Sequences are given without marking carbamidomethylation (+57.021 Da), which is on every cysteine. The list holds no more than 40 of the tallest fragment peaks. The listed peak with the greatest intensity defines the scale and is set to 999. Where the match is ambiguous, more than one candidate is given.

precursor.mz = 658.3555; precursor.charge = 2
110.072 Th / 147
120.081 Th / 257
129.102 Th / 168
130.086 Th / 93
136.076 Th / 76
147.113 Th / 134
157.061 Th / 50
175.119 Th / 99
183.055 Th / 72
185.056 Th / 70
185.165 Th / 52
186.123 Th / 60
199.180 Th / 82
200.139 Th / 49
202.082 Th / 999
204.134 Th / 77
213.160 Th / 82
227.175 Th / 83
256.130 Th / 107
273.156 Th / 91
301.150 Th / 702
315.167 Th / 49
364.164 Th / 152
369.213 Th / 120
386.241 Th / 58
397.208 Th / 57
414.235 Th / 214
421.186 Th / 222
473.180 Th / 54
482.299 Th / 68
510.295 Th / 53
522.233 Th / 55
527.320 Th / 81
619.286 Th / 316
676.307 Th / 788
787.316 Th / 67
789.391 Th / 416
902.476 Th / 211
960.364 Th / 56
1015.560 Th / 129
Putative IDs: {"SNVLLLGPTGCGK": 0.99}
Formula: C56H98N16O18S
Error: -0.1 ppm
Intensity explained: 85%
Bond coverage: 11 of 12
Observed mass: 1314.696 Da
What each peak is:
y(1): 147.113
y(2): 204.134
y(3): 364.164
y(4): 421.186
y(5): 522.233
y(6): 619.286
y(7): 676.307
y(8): 789.391
y(9): 902.476
y(10): 1015.560
b(2): 202.082
b(3): 301.150
b(4): 414.235
b(5): 527.320
y(1)-H2O: 129.102
y(1)-NH3: 130.086
y(2)-H2O: 186.123
b(2)-NH3: 185.056
b(4)-NH3: 397.208
b(5)-NH3: 510.295
a(3): 273.156
a(4): 386.241
int. VL-CO: 185.165
int. LL-CO: 199.180
int. VL: 213.160
int. LL: 227.175
int. GPT: 256.130
int. LGPT: 369.213
int. PTGCG: 473.180

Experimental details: The study's record names Spodoptera frugiperda and Trichoplusia ni. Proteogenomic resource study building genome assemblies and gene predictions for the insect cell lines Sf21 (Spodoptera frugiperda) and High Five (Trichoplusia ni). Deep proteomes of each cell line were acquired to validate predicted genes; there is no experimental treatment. Conditions of this sample: strain: Sf21; material: cells; extract: tryptic peptides, high pH reversed-phase prefractionated; method: MaxQuant Andromeda peak list, HCD FTMS. Protein digestion was performed with trypsin. The peak lists were processed by MaxQuant, which moves fragments of known charge to their 1+ m/z.